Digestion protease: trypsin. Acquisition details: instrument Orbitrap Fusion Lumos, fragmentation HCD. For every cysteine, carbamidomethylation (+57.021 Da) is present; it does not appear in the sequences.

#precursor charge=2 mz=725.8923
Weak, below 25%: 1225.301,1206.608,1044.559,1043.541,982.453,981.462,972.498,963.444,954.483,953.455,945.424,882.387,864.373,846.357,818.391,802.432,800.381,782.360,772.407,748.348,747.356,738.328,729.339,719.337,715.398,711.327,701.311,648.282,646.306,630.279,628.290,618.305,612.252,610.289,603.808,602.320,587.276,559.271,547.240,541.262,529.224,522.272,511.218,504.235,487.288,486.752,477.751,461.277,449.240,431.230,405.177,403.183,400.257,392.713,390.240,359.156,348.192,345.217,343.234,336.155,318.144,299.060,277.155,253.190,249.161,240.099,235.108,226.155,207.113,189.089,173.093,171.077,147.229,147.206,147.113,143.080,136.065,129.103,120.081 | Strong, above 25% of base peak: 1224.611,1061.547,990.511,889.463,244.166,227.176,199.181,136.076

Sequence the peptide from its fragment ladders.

With a charge of 2+, the precursor at m/z 725.8923 amounts to 1449.770 Da as a neutral molecule.

Here is the y series, read from the C-terminus and starting from water plus a proton (19.018):
y1 147.113: +128.095 = K
y2 244.166: +97.053 = P
y3 343.234: +99.068 = V
y4 400.257: +57.023 = G
y5 487.288: +87.031 = S
y6 602.320: +115.032 = D
y7 715.398: +113.078 = L/I
y8 802.432: +87.034 = S
y9 889.463: +87.031 = S
y10 990.511: +101.048 = T
y11 1061.547: +71.036 = A
y12 1224.611: +163.064 = Y
Intact peptide (MH+) less the final y ion: 226.17 = perhaps L/I + L/I

b ladder, starting at 1.007 for a proton, read from the N-terminus:
b2 227.176: +226.169 = perhaps L/I + L/I
b3 390.240: +163.064 = Y
b4 461.277: +71.037 = A

Sequence with mass gaps: <226.169>YATSSLDSGVPK. L stands for leucine or isoleucine, which have the same mass.

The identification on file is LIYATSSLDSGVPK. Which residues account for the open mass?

226.169 = LI (calculated 226.168)
Peptide mass: 1449.772 Da (calculated).

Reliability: very strong
Fragment ions: [(129.103, "y1-H2O"), (136.076, "Imm-Y"), (147.113, "y1"), (171.077, "internal-TS-H2O"), (173.093, "internal-AT"), (189.089, "internal-TS"), (199.181, "a2"), (207.113, "internal-YA-CO"), (226.155, "y2-H2O"), (227.176, "b2"), (235.108, "internal-YA"), (244.166, "y2"), (249.161, "internal-IY-CO"), (277.155, "internal-IY"), (318.144, "internal-YAT-H2O"), (336.155, "internal-YAT"), (343.234, "y3"), (348.192, "internal-IYA"), (359.156, "internal-DSGV"), (390.240, "b3"), (392.713, "y8-H2O²⁺"), (400.257, "y4"), (403.183, "internal-SSLD"), (449.240, "internal-IYAT"), (461.277, "b4"), (486.752, "y10-H2O²⁺"), (487.288, "y5"), (522.272, "y11-H2O²⁺"), (602.320, "y6"), (603.808, "y12-H2O²⁺"), (715.398, "y7"), (802.432, "y8"), (889.463, "y9"), (972.498, "y10-H2O"), (990.511, "y10"), (1043.541, "y11-H2O"), (1061.547, "y11"), (1206.608, "y12-H2O"), (1224.611, "y12")]